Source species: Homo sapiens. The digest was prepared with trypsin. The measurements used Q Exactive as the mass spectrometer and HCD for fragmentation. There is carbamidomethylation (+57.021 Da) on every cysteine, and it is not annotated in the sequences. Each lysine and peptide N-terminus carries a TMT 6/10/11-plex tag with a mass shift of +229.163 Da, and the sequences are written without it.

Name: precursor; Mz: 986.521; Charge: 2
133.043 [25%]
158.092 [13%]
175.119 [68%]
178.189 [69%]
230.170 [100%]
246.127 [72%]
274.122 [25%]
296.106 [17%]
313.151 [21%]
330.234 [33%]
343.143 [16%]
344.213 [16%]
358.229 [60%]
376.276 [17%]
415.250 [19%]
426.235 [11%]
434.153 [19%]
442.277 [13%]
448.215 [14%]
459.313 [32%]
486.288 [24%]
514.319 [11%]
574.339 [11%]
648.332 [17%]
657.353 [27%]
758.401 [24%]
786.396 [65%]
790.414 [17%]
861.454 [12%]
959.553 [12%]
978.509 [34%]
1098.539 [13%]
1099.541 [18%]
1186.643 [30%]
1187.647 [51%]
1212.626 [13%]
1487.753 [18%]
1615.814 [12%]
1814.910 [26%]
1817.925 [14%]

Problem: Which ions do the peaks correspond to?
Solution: {"y1+ +R": 175.119, "y4+ +TGD": 448.215, "y6+ +SL": 648.332, "y11+": 1186.643, "b1+ +Q": 358.229, "b2+ +Q": 486.288, "b4+ +GN": 657.353, "b5+ +E": 786.396, "b8+ +PSQ": 1098.539, "y1-NH3+": 158.092, "a1+": 330.234, "a5+": 758.401, "int(PSQ)": 313.151, "int(PSQI)": 426.235, "tag ion": 230.170, "b8+ M+1": 1099.541}

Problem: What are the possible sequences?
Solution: QQGNEPSQILSLTGDR (almost certain, 99%)